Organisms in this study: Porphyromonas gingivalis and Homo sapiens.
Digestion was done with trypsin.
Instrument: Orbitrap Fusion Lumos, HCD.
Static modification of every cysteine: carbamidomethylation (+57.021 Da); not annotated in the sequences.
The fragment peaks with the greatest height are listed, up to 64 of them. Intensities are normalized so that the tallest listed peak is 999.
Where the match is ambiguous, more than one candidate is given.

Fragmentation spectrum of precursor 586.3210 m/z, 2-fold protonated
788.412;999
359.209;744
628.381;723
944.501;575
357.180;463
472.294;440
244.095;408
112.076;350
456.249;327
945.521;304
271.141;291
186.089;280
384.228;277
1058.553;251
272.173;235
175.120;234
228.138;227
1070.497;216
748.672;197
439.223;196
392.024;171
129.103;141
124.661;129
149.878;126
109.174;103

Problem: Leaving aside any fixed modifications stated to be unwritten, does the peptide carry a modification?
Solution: Yes, this peptide has formylation on K3.

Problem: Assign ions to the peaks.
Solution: 788.412 is y7 | 359.209 is y3 | 628.381 is y6 | 944.501 is y8 | 472.294 is y4 | 271.141 is int NK[Formyl] | 384.228 is b3 | 1058.553 is y9 | 272.173 is y2 | 175.120 is y1 | 228.138 is b2

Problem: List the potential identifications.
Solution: LNK[Formyl]CGVISPR
Confidence: 0.90

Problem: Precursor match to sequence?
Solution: With a calculated m/z of 586.3162, the error comes to +8.1 ppm.

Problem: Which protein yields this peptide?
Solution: Small ribosomal subunit protein uS8 (RPS15A, P62244, Homo sapiens), residues 69 to 78.